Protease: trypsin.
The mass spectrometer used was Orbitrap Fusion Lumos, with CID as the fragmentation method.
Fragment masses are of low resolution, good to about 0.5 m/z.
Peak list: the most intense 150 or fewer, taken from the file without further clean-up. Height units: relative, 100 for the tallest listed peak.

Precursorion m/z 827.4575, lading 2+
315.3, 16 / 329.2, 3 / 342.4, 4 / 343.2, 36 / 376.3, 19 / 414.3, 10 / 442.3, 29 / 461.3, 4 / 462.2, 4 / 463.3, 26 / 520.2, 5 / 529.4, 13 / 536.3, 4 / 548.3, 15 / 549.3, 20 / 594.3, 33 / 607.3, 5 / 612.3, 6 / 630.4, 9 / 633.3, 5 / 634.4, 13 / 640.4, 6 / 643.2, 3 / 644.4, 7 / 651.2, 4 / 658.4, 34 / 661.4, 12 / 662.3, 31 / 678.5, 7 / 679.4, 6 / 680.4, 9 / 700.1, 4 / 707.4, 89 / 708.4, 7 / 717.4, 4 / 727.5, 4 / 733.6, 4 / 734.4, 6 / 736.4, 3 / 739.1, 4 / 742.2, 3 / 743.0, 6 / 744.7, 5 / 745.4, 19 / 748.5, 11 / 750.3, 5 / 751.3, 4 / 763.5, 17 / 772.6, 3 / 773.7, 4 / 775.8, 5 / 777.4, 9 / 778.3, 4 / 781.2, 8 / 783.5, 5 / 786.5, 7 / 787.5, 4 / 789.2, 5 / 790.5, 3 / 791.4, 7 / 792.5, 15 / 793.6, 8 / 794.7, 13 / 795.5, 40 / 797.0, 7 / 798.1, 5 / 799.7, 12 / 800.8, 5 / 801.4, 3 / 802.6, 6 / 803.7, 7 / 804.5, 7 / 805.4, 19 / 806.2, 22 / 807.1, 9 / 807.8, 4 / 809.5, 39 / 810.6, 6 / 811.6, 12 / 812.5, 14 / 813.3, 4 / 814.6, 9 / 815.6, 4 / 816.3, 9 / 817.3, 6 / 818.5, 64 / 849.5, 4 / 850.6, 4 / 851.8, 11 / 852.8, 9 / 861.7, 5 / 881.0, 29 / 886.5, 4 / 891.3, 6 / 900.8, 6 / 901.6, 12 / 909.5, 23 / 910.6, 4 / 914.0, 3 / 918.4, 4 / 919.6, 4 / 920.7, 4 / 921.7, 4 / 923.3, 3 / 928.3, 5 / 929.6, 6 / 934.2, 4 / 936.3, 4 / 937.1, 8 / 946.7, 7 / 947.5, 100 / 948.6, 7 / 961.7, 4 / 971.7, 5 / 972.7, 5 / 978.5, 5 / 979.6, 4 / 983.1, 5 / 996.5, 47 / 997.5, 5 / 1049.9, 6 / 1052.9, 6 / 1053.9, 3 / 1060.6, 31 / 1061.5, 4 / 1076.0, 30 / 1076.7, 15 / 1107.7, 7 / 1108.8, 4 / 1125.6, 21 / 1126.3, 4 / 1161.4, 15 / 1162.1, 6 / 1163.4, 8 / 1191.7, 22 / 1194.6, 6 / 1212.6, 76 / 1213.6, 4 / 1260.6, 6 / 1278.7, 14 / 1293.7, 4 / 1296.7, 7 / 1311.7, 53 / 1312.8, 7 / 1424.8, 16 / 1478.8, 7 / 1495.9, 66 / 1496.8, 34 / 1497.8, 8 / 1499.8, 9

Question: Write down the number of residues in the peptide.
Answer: 11 residues long.

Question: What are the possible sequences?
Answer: (+229.16)-LVSESSDIMSK(+229.16) (prob. 99%)

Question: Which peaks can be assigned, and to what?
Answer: 315.3 = a(1), 343.2 = b(1), 376.3 = y(1), 414.3 = a(2), 442.3 = b(2), 463.3 = y(2), 529.4 = b(3), 594.3 = y(3), 630.4 = a(4), 640.4 = b(4)-H2O, 658.4 = b(4), 707.4 = y(4), 708.4 = y(4)+i, 745.4 = b(5), 805.4 = y(5)-NH3, 818.5 = parent-H2O²⁺, 909.5 = y(6), 910.6 = y(6)+i, 947.5 = b(7), 948.6 = b(7)+i, 978.5 = y(7)-H2O, 979.6 = y(7)-H2O+i, 996.5 = y(7), 997.5 = y(7)+i, 1060.6 = b(8), 1061.5 = b(8)+i, 1125.6 = y(8), 1191.7 = b(9), 1194.6 = y(9)-H2O, 1212.6 = y(9), 1213.6 = y(9)+i, 1260.6 = b(10)-H2O, 1278.7 = b(10), 1293.7 = y(10)-H2O, 1311.7 = y(10), 1312.8 = y(10)+i

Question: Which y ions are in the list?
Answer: y1, y2, y3, y4, y6, y7, y8, y9 and y10.

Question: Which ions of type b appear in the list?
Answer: b1, b2, b3, b4, b5, b7, b8, b9 and b10.